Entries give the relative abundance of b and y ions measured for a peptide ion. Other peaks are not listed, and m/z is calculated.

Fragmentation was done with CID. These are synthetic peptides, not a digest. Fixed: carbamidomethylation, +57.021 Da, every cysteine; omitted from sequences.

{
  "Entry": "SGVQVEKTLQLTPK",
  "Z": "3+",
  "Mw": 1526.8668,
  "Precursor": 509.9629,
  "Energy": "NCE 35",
  "peaks": {"147.11": [2, "y1"], "173.11": [1, "y3²⁺"], "244.13": [21, "b3"], "244.17": [21, "y2"], "345.21": [10, "y3"], "350.22": [3, "y6²⁺"], "372.19": [9, "b4"], "415.22": [7, "b8²⁺"], "458.30": [17, "y4"], "464.79": [8, "y8²⁺"], "471.26": [26, "b5"], "471.77": [26, "b9²⁺"], "529.32": [26, "y9²⁺"], "535.80": [5, "b10²⁺"], "578.85": [50, "y10²⁺"], "586.36": [33, "y5"], "592.34": [7, "b11²⁺"], "600.30": [9, "b6"], "642.86": [100, "b12²⁺"], "642.88": [100, "y11²⁺"], "691.39": [3, "b13²⁺"], "692.41": [13, "y12²⁺"], "699.44": [8, "y6"], "720.92": [5, "y13²⁺"], "728.39": [3, "b7"], "800.49": [3, "y7"], "829.44": [4, "b8"], "928.58": [1, "y8"], "942.53": [3, "b9"], "1057.63": [1, "y9"], "1156.69": [1, "y10"], "1183.67": [1, "b11"]}
}

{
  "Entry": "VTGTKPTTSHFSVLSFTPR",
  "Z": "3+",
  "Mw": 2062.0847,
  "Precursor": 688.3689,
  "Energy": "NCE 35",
  "peaks": {"201.12": [3, "b2"], "244.15": [4, "b5²⁺"], "258.14": [2, "b3"], "272.17": [9, "y2"], "304.16": [1, "y5²⁺"], "343.20": [8, "b7²⁺"], "359.19": [6, "b4"], "373.22": [14, "y3"], "410.24": [3, "y7²⁺"], "437.24": [1, "b9²⁺"], "453.76": [1, "y8²⁺"], "487.29": [10, "b5"], "505.77": [66, "b10²⁺"], "520.29": [41, "y4"], "527.29": [2, "y9²⁺"], "579.30": [77, "b11²⁺"], "595.82": [15, "y10²⁺"], "607.32": [93, "y5"], "622.82": [66, "b12²⁺"], "639.34": [11, "y11²⁺"], "672.35": [52, "b13²⁺"], "720.40": [100, "y6"], "728.89": [36, "b14²⁺"], "740.38": [4, "y13²⁺"], "772.41": [32, "b15²⁺"], "786.44": [9, "b8"], "788.91": [55, "y14²⁺"], "819.47": [50, "y7"], "845.94": [13, "b16²⁺"], "852.96": [36, "y15²⁺"], "873.47": [18, "b9"], "896.47": [19, "b17²⁺"], "903.48": [6, "y16²⁺"], "906.50": [84, "y8"], "931.99": [48, "y17²⁺"], "982.52": [12, "y18²⁺"], "1010.53": [11, "b10"], "1053.57": [33, "y9"], "1157.59": [1, "b11"], "1190.63": [1, "y10"], "1244.63": [1, "b12"], "1378.71": [1, "y12"], "1479.76": [1, "y13"], "1576.81": [1, "y14"]}
}

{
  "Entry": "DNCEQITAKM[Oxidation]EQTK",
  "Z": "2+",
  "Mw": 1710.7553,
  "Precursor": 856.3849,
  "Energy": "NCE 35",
  "peaks": {"248.16": [1, "y2"], "376.22": [4, "y3"], "390.11": [5, "b3"], "426.22": [1, "y7²⁺"], "476.74": [1, "y8²⁺"], "505.26": [5, "y4"], "519.15": [6, "b4"], "530.74": [4, "b9²⁺"], "533.28": [3, "y9²⁺"], "597.31": [3, "y10²⁺"], "604.26": [1, "b10²⁺"], "647.21": [10, "b5"], "652.30": [21, "y5"], "661.83": [4, "y11²⁺"], "668.78": [1, "b11²⁺"], "741.85": [18, "y12²⁺"], "760.29": [17, "b6"], "780.39": [20, "y6"], "783.33": [6, "b13²⁺"], "798.87": [100, "y13²⁺"], "851.43": [1, "y7"], "861.34": [2, "b7"], "932.38": [6, "b8"], "952.48": [48, "y8"], "1060.47": [1, "b9"], "1065.56": [20, "y9"], "1193.62": [11, "y10"], "1207.51": [4, "b10"], "1322.66": [5, "y11"], "1336.55": [8, "b11"], "1464.61": [6, "b12"], "1482.69": [1, "y12"], "1565.66": [1, "b13"]}
}

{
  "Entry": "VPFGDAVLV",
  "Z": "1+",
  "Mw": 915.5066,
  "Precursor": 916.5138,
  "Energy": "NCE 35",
  "peaks": {"330.24": [1, "y3"], "344.20": [1, "b3"], "401.22": [2, "b4"], "401.28": [2, "y4"], "516.25": [14, "b5"], "516.30": [14, "y5"], "573.32": [1, "y6"], "587.28": [56, "b6"], "686.35": [100, "b7"], "720.39": [2, "y7"], "799.43": [95, "b8"], "817.45": [12, "y8"]}
}

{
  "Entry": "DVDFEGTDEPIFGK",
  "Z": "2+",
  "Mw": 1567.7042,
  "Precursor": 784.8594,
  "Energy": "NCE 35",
  "peaks": {"330.13": [15, "b3"], "351.20": [24, "y3"], "403.21": [1, "y7²⁺"], "453.73": [1, "y8²⁺"], "464.29": [1, "y4"], "477.20": [14, "b4"], "482.24": [1, "y9²⁺"], "546.76": [2, "y10²⁺"], "561.34": [60, "y5"], "606.24": [41, "b5"], "620.30": [9, "y11²⁺"], "663.26": [8, "b6"], "677.81": [28, "y12²⁺"], "690.38": [18, "y6"], "727.35": [1, "y13²⁺"], "764.31": [17, "b7"], "805.41": [28, "y7"], "879.34": [12, "b8"], "906.46": [18, "y8"], "963.48": [100, "y9"], "1008.38": [39, "b9"], "1092.52": [45, "y10"], "1105.43": [1, "b10"], "1218.52": [27, "b11"], "1239.59": [13, "y11"], "1354.62": [12, "y12"], "1365.58": [37, "b12"], "1422.61": [3, "b13"]}
}

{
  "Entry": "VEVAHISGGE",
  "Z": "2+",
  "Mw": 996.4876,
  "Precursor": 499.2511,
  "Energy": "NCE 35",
  "peaks": {"148.06": [4, "y1"], "205.08": [6, "y2"], "229.12": [39, "b2"], "262.10": [7, "y3"], "300.14": [1, "y6²⁺"], "325.19": [1, "b6²⁺"], "328.19": [7, "b3"], "349.14": [11, "y4"], "368.70": [1, "b7²⁺"], "385.20": [5, "y8²⁺"], "397.21": [1, "b8²⁺"], "399.22": [2, "b4"], "425.72": [3, "b9²⁺"], "449.72": [2, "y9²⁺"], "462.22": [7, "y5"], "536.28": [7, "b5"], "599.28": [9, "y6"], "649.37": [18, "b6"], "670.32": [26, "y7"], "736.40": [22, "b7"], "769.38": [100, "y8"], "793.42": [9, "b8"], "850.44": [17, "b9"], "898.43": [9, "y9"]}
}